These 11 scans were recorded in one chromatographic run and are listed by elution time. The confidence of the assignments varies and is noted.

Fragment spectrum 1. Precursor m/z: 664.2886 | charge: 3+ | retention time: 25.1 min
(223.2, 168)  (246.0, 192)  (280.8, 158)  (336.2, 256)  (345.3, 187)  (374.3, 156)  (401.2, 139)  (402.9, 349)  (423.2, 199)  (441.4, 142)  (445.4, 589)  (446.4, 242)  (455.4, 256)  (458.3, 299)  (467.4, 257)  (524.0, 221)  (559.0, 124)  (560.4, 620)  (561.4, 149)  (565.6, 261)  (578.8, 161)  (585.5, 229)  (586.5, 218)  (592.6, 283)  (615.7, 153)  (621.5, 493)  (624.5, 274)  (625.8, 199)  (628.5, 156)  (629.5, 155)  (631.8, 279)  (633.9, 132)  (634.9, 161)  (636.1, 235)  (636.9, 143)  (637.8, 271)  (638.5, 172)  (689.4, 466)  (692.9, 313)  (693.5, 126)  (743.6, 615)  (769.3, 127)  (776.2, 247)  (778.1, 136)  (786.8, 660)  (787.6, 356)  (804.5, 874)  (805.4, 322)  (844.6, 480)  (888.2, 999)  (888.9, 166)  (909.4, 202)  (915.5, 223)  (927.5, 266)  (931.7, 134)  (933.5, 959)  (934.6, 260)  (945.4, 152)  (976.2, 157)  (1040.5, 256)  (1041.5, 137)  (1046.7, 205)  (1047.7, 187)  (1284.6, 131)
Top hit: ESSDSTNTTIEDEDAKAR, carrying a sodium ion in place of a proton (+21.982 Da) at an undetermined site, probability 90%
Interpreted peaks: y4++ (223.2), y5++ (280.8), y6++ (345.3), y3+ (374.3), y7++ (402.9), b4-H2O+ (423.2), y4+ (445.4), y4+ isotope (446.4), y8++ (467.4), y9++ (524.0), y5+ (560.4), y5+ isotope (561.4), b11-H2O++ (585.5), y16+++ (592.6), y17+++ (621.5), y6+ (689.4), y14++ (776.2), y7+ (804.5), y7+ isotope (805.4), y15++ (844.6), y16++ (888.2), y8-H2O+ (915.5), y17++ (931.7), y8+ (933.5), y8+ isotope (934.6), b9+ (945.4), b10-H2O+ (1040.5), b10-H2O+ isotope (1041.5), y9+ (1046.7), b12-H2O+ (1284.6)

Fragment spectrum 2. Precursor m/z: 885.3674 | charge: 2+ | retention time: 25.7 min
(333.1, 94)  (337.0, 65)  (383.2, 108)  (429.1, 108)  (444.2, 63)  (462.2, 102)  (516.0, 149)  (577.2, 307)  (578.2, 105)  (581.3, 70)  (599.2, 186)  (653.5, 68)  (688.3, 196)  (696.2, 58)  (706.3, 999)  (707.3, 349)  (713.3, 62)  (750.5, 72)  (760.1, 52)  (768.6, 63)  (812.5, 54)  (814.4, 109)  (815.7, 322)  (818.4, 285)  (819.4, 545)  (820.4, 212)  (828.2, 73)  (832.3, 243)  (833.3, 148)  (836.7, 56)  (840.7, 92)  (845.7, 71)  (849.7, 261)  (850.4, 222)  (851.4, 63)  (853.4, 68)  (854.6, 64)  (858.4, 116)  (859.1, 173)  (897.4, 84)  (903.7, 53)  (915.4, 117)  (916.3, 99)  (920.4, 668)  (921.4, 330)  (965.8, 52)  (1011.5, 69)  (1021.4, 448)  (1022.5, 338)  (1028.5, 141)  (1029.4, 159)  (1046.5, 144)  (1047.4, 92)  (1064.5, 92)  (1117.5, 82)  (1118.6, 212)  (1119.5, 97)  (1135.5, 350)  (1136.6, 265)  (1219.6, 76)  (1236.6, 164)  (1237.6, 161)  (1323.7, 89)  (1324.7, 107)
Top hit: ESS(fo)DSTNTTIEDEDAK, probability 35% or ES(fo)SDSTNTTIEDEDAK, probability 35% or (fo)-ESSDSTNTTIEDEDAK, probability 15%
The doubt is over which residue is modified.
Interpreted peaks for the first candidate: y3+ (333.1), b4-H2O+ (429.1), y4-H2O+ (444.2), y4+ (462.2), y5+ (577.2), y5+ isotope (578.2), y12-H2O++ (653.5), y6-H2O+ (688.3), y6+ (706.3), y6+ isotope (707.3), y7+ (819.4), y7+ isotope (820.4), b8-H2O+ (832.3), y8+ (920.4), y8+ isotope (921.4), y9+ (1021.4), y9+ isotope (1022.5), b10-H2O+ (1046.5), b10+ (1064.5), y10-H2O+ (1117.5), y10-NH3+ (1118.6), y10-NH3+ isotope (1119.5), y10+ (1135.5), y10+ isotope (1136.6), y11-NH3+ (1219.6), y11+ (1236.6), y11+ isotope (1237.6), y12+ (1323.7)

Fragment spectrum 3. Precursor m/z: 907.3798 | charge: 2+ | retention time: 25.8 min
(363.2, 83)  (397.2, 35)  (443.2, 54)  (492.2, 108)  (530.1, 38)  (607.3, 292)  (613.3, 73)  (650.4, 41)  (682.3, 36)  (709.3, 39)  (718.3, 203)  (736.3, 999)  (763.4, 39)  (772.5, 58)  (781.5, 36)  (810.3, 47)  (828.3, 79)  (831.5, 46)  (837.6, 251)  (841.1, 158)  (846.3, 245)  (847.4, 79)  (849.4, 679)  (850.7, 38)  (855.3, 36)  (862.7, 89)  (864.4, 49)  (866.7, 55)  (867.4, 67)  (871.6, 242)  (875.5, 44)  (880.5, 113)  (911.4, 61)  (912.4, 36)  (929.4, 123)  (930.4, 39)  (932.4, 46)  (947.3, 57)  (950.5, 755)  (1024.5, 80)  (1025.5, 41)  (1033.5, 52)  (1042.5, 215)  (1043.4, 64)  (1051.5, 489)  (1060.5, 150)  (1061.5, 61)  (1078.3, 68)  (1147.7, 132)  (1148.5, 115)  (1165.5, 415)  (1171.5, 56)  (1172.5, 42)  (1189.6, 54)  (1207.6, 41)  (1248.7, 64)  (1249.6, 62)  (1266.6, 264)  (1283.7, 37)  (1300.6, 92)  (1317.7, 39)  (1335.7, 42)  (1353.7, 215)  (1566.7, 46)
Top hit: ESS(fo)ESTNTTIEDEDTK, probability 35% or ES(fo)SESTNTTIEDEDTK, probability 35% or (fo)-ESSESTNTTIEDEDTK, probability 15%
The doubt is over which residue is modified.
Interpreted peaks for the first candidate: y3+ (363.2), b4-H2O+ (443.2), y4+ (492.2), b5-H2O+ (530.1), y5+ (607.3), y6-H2O+ (718.3), y6+ (736.3), b7+ (763.4), y7-H2O+ (831.5), b8-H2O+ (846.3), y7+ (849.4), b8+ (864.4), y8-H2O+ (932.4), b9-H2O+ (947.3), y8+ (950.5), y9-H2O+ (1033.5), y9+ (1051.5), b10-H2O+ (1060.5), b10+ (1078.3), y10+ (1165.5), b11-H2O+ (1189.6), b11+ (1207.6), y11-H2O+ (1248.7), y11+ (1266.6), y12-H2O+ (1335.7), y12+ (1353.7), b14+ (1566.7)

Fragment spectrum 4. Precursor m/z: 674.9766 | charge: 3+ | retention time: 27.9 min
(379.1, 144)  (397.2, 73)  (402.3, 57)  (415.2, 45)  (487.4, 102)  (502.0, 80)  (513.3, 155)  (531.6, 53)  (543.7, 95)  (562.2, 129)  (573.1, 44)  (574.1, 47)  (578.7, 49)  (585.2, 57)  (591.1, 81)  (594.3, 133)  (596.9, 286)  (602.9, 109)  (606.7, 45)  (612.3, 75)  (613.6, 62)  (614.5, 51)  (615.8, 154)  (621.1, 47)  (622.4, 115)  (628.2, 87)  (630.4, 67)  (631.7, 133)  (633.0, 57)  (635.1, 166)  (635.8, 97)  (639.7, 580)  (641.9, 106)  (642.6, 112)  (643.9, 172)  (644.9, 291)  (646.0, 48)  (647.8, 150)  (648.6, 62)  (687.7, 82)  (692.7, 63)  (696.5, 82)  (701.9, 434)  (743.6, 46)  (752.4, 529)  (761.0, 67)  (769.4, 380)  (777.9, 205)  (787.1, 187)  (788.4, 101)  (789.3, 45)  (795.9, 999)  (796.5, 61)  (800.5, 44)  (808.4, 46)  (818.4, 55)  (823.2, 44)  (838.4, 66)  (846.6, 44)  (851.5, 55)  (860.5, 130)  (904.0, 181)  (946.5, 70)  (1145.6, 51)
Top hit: ESSESTNTTIEDE(-h2o)DTKVR, probability 20% or ESSESTNTTIEDEDT(-h2o)KVR, probability 20% or ESSESTNTTIEDED(-h2o)TKVR, probability 20% or ESSESTNTTIE(-h2o)DEDTKVR, probability 10%
The doubt is over which residue is modified.
Interpreted peaks for the first candidate: y3+ (402.3), b4-H2O+ (415.2), y8++ (487.4), y13+++ or b5-H2O+ (502.0), y9++ (543.7), y10++ (594.3), y11-H2O++ (635.8), y11++ (644.9), b12++ (647.8), y12++ (701.9), y13++ (752.4), b14++ (761.0), y14-H2O++ (787.1), y14++ (795.9), b8-H2O+ (818.4), y15++ (860.5), y16++ (904.0)

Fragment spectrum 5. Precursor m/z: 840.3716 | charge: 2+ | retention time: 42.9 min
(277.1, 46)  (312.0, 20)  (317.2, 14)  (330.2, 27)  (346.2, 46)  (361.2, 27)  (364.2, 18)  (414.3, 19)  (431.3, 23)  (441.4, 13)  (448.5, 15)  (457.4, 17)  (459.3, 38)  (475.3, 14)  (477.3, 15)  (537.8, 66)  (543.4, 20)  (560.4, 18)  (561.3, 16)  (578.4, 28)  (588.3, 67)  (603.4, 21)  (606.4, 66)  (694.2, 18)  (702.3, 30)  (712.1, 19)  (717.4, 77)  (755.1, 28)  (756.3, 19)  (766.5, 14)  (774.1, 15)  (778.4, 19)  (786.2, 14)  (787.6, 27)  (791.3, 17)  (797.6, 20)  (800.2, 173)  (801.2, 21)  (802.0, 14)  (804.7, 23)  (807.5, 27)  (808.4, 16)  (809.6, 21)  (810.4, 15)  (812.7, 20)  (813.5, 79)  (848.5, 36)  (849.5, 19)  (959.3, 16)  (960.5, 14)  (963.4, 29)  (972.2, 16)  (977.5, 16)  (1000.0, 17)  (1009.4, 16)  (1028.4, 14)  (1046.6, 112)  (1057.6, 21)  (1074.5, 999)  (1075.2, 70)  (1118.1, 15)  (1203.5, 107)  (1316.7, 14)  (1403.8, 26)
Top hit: FESLEPEMNNQAS(fo)R, probability 85%
Modified residues: formylation on S13
Error: +1.8 ppm
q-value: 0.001
Interpreted peaks: b2+ (277.1), b3-H2O+ (346.2), y3+ (361.2), b4-H2O+ (459.3), y9++ (537.8), a5+ (578.4), b5-H2O+ (588.3), y5+ (603.4), b5+ (606.4), y12++ (702.3), y6+ (717.4), y7+ (848.5), y7+ isotope (849.5), b8+ (963.4), y9-NH3+ (1057.6), y9+ (1074.5), y10+ (1203.5), y12+ (1403.8)

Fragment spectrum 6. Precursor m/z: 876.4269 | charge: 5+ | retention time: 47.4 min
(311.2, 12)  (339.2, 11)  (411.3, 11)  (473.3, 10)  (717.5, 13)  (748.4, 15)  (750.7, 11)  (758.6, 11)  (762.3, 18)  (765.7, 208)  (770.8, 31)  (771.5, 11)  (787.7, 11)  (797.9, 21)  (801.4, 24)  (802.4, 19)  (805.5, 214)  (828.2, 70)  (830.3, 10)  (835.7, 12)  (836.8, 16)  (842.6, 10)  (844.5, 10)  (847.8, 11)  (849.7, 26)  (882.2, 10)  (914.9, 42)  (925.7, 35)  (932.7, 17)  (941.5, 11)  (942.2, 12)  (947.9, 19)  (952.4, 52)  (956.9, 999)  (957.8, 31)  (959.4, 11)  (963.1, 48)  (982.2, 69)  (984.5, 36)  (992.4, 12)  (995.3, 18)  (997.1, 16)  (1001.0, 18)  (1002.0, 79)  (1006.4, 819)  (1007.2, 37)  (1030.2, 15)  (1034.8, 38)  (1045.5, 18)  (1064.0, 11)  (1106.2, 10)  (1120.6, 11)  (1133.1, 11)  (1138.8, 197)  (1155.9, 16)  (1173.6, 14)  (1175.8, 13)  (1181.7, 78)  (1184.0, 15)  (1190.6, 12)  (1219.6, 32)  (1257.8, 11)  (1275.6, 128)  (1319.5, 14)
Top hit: ENIPTPALEPQTTVIHNPDGNKESTESSNTTIEDEDVKAR isolated at M+1, probability 60% or ENIPTPALEPQTTVIHNPDGNKESTESSN(deam)TTIEDEDVKAR, probability 15%
Interpreted peaks for the first candidate: y21+++ (770.8), y26-H2O+++ (956.9), y26+++ (963.1), y18++ (1006.4)

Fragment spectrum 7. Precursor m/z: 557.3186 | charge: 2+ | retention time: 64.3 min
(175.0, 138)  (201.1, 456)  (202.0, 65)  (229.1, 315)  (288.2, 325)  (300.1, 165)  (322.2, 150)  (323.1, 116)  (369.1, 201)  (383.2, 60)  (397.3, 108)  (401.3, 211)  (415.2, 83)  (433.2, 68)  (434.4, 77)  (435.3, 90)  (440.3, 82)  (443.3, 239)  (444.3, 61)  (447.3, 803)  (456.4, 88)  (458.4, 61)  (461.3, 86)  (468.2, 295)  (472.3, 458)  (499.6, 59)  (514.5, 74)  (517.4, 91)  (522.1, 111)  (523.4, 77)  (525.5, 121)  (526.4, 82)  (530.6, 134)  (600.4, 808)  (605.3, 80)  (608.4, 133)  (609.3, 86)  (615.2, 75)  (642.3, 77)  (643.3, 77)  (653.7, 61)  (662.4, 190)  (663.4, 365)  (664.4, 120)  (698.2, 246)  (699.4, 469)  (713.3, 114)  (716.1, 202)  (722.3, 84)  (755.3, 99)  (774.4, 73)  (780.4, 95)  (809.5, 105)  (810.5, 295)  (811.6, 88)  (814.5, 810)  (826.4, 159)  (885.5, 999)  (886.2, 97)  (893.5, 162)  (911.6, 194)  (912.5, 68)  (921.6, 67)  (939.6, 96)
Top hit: DLAS(fo)VQALLR, probability 90%
Modified residues: formylation on S4
Error: +3.3 ppm
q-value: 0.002
Interpreted peaks: y1+ (175.0), a2+ (201.1), b2+ (229.1), y2+ (288.2), b3+ (300.1), y3-H2O+ (383.2), y3+ (401.3), b4+ (415.2), y8-H2O++ (434.4), y8++ (443.3), y4+ (472.3), y5+ (600.4), b6+ (642.3), y6+ (699.4), b7+ (713.3), b8-NH3+ (809.5), y7+ (814.5), b8+ (826.4), y8+ (885.5), a9+ (911.6), b9-H2O+ (921.6), b9+ (939.6)

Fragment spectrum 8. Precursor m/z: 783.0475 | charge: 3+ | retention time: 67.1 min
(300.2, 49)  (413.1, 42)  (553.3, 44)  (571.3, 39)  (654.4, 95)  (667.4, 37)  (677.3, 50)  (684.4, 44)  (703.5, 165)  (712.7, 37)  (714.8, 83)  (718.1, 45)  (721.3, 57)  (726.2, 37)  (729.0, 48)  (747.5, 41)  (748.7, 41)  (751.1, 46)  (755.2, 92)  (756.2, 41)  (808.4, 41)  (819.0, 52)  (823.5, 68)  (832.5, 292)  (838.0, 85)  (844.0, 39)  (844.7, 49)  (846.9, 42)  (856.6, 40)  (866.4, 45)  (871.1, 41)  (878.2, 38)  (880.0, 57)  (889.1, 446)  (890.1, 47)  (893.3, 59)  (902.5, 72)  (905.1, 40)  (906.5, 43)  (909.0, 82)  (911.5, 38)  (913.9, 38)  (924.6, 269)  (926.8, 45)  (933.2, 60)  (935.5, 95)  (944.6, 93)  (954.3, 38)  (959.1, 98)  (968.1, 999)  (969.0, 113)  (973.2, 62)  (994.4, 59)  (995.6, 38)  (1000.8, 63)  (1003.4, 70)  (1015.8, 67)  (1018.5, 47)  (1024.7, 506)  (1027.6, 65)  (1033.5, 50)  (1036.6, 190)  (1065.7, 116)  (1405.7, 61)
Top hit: DALLSALSIQNYHLEC(cam)NET(fo)K, probability 30% or DALLSALS(fo)IQNYHLEC(cam)NETK, probability 5%
The doubt is over which residue is modified.
Interpreted peaks for the first candidate: b3+ (300.2), b4+ (413.1), b6-H2O+ (553.3), b6+ (571.3), b7+ (684.4), y6+ (808.4), y13++ (832.5), y14++ (889.1), y15++ (924.6), y16-H2O++ (959.1), y16++ (968.1), y17++ (1024.7), b18++ (1036.6)

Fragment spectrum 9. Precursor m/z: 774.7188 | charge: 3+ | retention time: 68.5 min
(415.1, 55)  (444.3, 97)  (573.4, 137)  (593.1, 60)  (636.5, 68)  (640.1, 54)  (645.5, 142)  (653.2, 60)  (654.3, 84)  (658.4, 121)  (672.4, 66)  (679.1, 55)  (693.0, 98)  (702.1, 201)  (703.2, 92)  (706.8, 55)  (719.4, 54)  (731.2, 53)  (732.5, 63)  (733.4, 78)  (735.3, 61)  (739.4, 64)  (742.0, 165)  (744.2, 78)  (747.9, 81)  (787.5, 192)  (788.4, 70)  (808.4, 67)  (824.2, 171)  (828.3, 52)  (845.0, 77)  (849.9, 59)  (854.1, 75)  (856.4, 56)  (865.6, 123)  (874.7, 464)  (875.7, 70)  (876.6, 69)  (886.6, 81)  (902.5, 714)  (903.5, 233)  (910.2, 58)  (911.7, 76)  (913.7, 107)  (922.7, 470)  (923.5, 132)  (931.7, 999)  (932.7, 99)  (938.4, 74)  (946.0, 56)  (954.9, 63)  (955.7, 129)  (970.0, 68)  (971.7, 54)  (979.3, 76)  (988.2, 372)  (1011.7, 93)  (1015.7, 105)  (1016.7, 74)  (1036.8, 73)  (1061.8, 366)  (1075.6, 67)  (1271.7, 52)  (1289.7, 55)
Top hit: EAFLNTEDKGDSLDS(fo)VEALIK, probability 90%
Modified residues: formylation on S15
Error: +3.1 ppm
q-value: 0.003
Interpreted peaks: y4+ (444.3), y5+ (573.4), b12-H2O++ (645.5), b12++ (654.3), b6-H2O+ (658.4), y6+ (672.4), y13-H2O++ (693.0), y13++ or b13-H2O++ (702.1), y7+ (787.5), y15++ (824.2), y16-H2O++ (865.6), y16++ (874.7), y8+ (902.5), y8+ isotope (903.5), y17++ (931.7), y18++ (988.2), y9+ (1015.7), y9+ isotope (1016.7), y19++ (1061.8)

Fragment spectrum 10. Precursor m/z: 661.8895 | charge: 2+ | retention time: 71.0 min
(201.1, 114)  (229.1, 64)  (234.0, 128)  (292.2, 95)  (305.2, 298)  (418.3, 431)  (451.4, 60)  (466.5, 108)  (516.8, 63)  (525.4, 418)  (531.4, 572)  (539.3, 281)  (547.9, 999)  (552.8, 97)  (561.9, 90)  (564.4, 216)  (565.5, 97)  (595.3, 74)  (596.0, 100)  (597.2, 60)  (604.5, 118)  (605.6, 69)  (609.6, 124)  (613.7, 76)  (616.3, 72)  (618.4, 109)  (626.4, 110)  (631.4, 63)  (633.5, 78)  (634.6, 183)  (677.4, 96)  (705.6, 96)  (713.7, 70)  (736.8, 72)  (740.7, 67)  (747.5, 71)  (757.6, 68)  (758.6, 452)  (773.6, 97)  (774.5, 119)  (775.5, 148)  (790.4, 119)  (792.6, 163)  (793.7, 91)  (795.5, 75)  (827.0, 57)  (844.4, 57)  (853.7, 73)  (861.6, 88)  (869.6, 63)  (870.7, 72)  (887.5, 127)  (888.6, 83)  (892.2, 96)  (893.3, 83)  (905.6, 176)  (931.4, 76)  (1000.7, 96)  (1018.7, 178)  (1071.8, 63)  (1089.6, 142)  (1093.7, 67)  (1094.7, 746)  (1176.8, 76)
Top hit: DLKPE(-h2o)NLLLASK, probability 60%
Interpreted peaks: a2+ (201.1), b2+ (229.1), y2+ (234.0), y3+ (305.2), y4+ (418.3), y5+ (531.4), y10++ (547.9), y11++ (604.5), y7+ (758.6), b7-H2O+ (774.5), b7-NH3+ (775.5), y8+ (869.6), b8-H2O+ (887.5), b8-H2O+ isotope (888.6), b8+ (905.6), b9-H2O+ (1000.7), b9+ (1018.7), b10-H2O+ (1071.8), b10+ (1089.6), y10+ (1094.7), b11+ (1176.8)

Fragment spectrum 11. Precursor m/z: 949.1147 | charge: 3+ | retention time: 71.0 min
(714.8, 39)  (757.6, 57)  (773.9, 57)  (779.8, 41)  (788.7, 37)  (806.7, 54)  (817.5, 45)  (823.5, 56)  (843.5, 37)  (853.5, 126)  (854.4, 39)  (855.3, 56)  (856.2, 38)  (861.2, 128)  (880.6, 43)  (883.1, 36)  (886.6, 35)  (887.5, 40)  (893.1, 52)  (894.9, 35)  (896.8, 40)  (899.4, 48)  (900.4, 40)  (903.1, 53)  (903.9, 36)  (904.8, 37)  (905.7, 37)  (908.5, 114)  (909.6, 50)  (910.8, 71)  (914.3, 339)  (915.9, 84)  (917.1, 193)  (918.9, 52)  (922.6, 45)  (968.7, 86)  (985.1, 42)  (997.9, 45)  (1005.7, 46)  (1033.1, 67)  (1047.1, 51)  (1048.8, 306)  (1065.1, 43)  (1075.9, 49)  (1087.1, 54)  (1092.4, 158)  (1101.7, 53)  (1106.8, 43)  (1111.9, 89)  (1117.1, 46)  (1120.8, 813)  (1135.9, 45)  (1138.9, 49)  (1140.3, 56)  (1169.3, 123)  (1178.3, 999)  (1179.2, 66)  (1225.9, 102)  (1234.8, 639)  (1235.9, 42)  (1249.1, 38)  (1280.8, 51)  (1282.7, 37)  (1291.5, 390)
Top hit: TYLLDGSC(cam)MVEES(fo)GTLESQLEATKR, probability 15% or TYLLDGSC(cam)MVEESGT(fo)LESQLEATKR, probability 10% or TYLLDGSC(cam)MVEESGTLES(fo)QLEATKR, probability 10% or TYLLDGSC(cam)MVEESGTLESQLEAT(fo)KR, probability 5%
The doubt is over which residue is modified.
Interpreted peaks for the first candidate: y15++ (853.5), y23+++ (861.2), y17++ (968.7), y18++ (1048.8), y19++ (1092.4), y20-H2O++ or y20-NH3++ (1111.9), y20++ (1120.8), y21++ (1178.3), y22-H2O++ or y22-NH3++ (1225.9), y22++ (1234.8), y23++ (1291.5)

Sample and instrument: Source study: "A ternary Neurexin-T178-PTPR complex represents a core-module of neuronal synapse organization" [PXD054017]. The study covers Mus musculus and Rattus norvegicus. Cleaved with trypsin. Acquired with CID fragmentation. Fragments were measured at unit resolution, so match them within 0.5 m/z.